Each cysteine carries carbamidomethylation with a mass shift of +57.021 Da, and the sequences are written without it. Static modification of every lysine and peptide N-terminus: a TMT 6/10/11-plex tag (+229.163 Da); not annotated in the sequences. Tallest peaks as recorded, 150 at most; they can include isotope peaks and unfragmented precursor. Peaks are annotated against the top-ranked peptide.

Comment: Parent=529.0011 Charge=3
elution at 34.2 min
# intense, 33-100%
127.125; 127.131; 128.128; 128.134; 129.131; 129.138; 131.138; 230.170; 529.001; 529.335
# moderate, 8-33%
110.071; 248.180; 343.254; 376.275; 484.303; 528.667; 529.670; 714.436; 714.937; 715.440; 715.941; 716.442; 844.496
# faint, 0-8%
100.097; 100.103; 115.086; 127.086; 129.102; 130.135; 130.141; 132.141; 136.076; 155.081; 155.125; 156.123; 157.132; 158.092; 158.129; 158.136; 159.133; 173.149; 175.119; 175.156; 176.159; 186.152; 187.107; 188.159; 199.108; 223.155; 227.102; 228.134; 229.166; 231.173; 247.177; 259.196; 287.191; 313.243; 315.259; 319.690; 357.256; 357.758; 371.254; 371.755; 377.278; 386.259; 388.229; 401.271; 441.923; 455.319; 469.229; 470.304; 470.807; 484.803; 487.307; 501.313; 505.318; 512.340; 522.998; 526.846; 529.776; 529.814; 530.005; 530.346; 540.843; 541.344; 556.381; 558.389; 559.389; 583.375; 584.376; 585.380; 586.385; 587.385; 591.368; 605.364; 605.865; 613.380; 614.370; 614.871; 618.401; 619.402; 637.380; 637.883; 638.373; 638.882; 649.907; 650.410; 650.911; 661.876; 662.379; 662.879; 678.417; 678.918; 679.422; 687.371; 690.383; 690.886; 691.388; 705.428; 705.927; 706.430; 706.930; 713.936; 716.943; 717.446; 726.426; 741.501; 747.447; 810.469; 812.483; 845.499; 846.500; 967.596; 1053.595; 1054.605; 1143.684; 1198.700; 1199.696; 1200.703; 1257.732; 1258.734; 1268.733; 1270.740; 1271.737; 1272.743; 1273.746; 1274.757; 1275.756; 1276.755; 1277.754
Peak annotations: 376.28 (y1 +K), 505.32 (y2 +E), 618.40 (y3 +I), 747.45 (y4 +E), 844.50 (y5 +P), 649.91 (y7++ +PK), 287.19 (b1 +G), 741.50 (b3 +PK), 371.25 (b3++), 967.60 (b5 +PE), 484.30 (b5++), 540.84 (b6++ +I), 605.36 (b7++ +E), 487.31 (y2-H2O), 259.20 (a1), 523.00 (precursor-H2O+++), 529.00 (precursor+++), 230.17 (cleaved tag), 127.13 (reporter ion), 127.13 (reporter ion), 128.13 (reporter ion), 128.13 (reporter ion), 129.13 (reporter ion), 129.14 (reporter ion), 130.14 (reporter ion), 130.14 (reporter ion), 131.14 (reporter ion), 132.14 (reporter ion 13C), 231.17 (cleaved tag 13C), 371.76 (b3++ 13C), 377.28 (y1 13C), 484.80 (b5++ 13C), 529.34 (precursor+++ 13C), 529.67 (precursor+++ 13C2), 530.01 (precursor+++ 13C3), 541.34 (b6++ 13C), 605.87 (b7++ 13C), 619.40 (y3 13C), 650.41 (y7++ 13C), 650.91 (y7++ 13C2), 845.50 (y5 13C), 846.50 (y5 13C2)
Peptide call: GPKPEIEK (prob. 0.99)
Bond coverage: 6 of 7
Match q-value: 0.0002
Protein match: Anion exchange protein (SLC4A1, I3IWJ6)
Protein positions: 757-764
Stretches of unproven order: P2-K3

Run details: Derived from Oreochromis niloticus niloticus. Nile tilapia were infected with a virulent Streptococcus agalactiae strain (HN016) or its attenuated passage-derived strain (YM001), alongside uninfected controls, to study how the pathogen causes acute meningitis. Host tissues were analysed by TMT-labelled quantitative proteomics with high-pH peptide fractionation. Tissue lysis in urea/SDS, reduction, alkylation, trypsin digestion, TMT labelling, pooling, high-pH reversed-phase fractionation, then nanoLC C18 with Q Exactive MS/MS (m/z 350-1300). Sample details: fraction: 10. Proteins were proteolysed with trypsin. Fragmentation: HCD; instrument: Q Exactive.